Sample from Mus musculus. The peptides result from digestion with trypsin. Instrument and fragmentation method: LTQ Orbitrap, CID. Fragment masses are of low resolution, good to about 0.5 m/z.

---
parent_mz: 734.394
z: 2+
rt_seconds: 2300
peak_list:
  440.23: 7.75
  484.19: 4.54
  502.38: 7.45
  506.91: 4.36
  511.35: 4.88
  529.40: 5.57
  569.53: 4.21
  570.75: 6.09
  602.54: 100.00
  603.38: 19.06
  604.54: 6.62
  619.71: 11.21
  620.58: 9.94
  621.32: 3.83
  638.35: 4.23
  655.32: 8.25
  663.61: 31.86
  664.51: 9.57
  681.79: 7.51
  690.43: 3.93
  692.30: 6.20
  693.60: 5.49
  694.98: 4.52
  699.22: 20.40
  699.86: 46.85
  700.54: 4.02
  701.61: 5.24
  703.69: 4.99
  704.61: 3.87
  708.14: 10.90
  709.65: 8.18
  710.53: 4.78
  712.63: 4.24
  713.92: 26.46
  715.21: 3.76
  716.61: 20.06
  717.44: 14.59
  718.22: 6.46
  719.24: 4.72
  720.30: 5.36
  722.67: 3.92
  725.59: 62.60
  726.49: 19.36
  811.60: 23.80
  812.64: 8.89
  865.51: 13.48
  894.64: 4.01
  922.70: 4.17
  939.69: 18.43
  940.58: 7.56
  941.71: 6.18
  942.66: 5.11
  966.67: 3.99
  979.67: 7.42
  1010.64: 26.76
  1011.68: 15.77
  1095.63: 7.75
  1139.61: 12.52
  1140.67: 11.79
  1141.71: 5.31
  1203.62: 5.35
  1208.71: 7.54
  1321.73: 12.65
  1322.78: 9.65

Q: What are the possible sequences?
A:
#1 AASVEAQAHTELLK [very strong]

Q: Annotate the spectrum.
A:
y4	502.38
y7	811.60
y8	939.69
y9	1010.64
y10	1139.61
y12^2	663.61
y13^2	699.22
b6	529.40
b9	865.51
b10	966.67
b11	1095.63
b12	1208.71
b13	1321.73
b5-18	440.23
b6-18	511.35
precursor-18^2	725.59
y7 isotope	812.64
y8 isotope	940.58
y9 isotope	1011.68
b13 isotope	1322.78

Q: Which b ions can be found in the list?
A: b6, b9, b10, b11, b12 and b13.

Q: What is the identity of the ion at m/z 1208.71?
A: The ion b12 accounts for m/z 1208.71: the first 12 residues (AASVEAQAHTEL), charge 1+.

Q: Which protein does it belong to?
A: Golgb1 protein (Golgb1, B2RWW2), residues 1347 to 1360.

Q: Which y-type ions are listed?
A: y4, y7, y8, y9, y10, y12 and y13.